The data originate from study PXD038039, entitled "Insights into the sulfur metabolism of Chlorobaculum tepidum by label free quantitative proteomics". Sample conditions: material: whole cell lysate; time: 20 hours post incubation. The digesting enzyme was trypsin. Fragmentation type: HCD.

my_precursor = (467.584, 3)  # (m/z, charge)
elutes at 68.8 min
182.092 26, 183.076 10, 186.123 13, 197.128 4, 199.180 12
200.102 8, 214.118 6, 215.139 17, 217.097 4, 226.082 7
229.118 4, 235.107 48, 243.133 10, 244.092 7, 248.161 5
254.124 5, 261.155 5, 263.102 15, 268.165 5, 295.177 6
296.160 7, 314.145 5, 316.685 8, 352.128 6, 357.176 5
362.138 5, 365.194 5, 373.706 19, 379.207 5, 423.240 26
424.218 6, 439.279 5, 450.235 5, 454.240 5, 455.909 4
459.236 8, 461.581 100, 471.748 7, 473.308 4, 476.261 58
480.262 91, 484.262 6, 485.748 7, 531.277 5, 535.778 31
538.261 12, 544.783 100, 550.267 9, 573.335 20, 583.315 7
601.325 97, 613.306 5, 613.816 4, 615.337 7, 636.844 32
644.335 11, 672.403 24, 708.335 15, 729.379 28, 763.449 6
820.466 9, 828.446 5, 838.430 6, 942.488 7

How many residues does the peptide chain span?
It has 12 residues.

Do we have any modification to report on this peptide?
Negative.

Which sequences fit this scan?
QALENVNRPGFR
Confidence in the match: 99%
Other contenders: -

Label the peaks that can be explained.
182.09 b2-H2O
183.08 b2-NH3
186.12 int(NV-CO)
200.10 b2
214.12 int(NV)
215.14 int(LE-CO)
226.08 int(EN-H2O)
243.13 int(LE)
244.09 int(EN)
295.18 b3-H2O
296.16 b3-NH3
316.69 y5++
357.18 int(LEN)
365.19 y6-NH3++
373.71 y6++
379.21 y3
423.24 y7++
424.22 b4-H2O
454.24 b8-H2O++
459.24 y4-NH3
461.58 prec-H2O+++
471.75 y8-NH3++
476.26 y4
480.26 y8++
484.26 int(NVNR)
531.28 b10-H2O++
535.78 y9-H2O++
538.26 b5-H2O
544.78 y9++
601.33 y10++
613.82 b11++
615.34 y5-NH3
636.84 y11++
729.38 y6-NH3
828.45 y7-NH3
942.49 y8-NH3

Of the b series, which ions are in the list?
b2 and b11.